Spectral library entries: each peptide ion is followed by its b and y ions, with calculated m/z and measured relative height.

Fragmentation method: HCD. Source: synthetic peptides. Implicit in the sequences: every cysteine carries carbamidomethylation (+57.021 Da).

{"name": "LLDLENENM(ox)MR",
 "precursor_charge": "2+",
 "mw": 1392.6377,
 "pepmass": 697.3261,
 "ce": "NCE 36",
 "mz": [175.119,227.175,306.159,342.202,453.195,455.286,567.238,696.280,810.323,939.366,1052.450,1167.477,1280.561],
 "y": [319,536,72,1000,58,29,203,130,377,348,159,319,29],
 "assignment": ["y1","b2","y2","b3","y3","b4","y4","y5","y6","y7","y8","y9","y10"]}

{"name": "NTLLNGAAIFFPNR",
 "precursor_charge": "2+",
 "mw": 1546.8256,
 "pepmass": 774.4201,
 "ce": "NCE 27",
 "mz": [175.119,216.098,289.162,329.182,386.215,442.266,533.283,556.309,610.333,613.330,680.352,684.367,755.405,793.436,864.473,868.489,935.510,992.531,1106.574,1219.658,1332.742],
 "y": [50,380,20,530,590,200,380,50,20,50,600,40,70,400,540,30,200,620,1000,650,110],
 "assignment": ["y1","b2","y2","b3","y3","b4","y4","b5","y11++","b6","y5","b7","b8","y6","y7","b9","y8","y9","y10","y11","y12"]}

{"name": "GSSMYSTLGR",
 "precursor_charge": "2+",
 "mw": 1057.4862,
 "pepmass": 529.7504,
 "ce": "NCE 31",
 "mz": [145.061,175.119,232.093,232.140,345.224,348.687,363.133,414.208,446.272,533.304,696.367,827.408,914.440],
 "y": [40,70,70,90,120,30,30,20,270,870,1000,220,170],
 "assignment": ["b2","y1","b3","y2","y3","y6++","b4","y7++","y4","y5","y6","y7","y8"]}

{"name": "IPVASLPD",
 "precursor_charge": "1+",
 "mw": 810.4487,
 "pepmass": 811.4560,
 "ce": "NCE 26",
 "mz": [211.144,231.098,310.213,344.182,381.250,468.282,502.251,581.366,678.419,698.372],
 "y": [70,270,90,70,240,740,30,1000,20,70],
 "assignment": ["b2","y2","b3","y3","b4","b5","y5","b6","b7","y7"]}

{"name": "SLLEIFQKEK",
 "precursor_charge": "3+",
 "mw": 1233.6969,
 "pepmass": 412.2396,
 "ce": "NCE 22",
 "mz": [147.113,201.123,396.734,404.250,461.256,517.798,532.309,574.340,679.377,792.461,921.504],
 "y": [10,130,60,10,100,1000,20,60,70,90,20],
 "assignment": ["y1","b2","y6++","y3","y7++","y8++","y4","y9++","y5","y6","y7"]}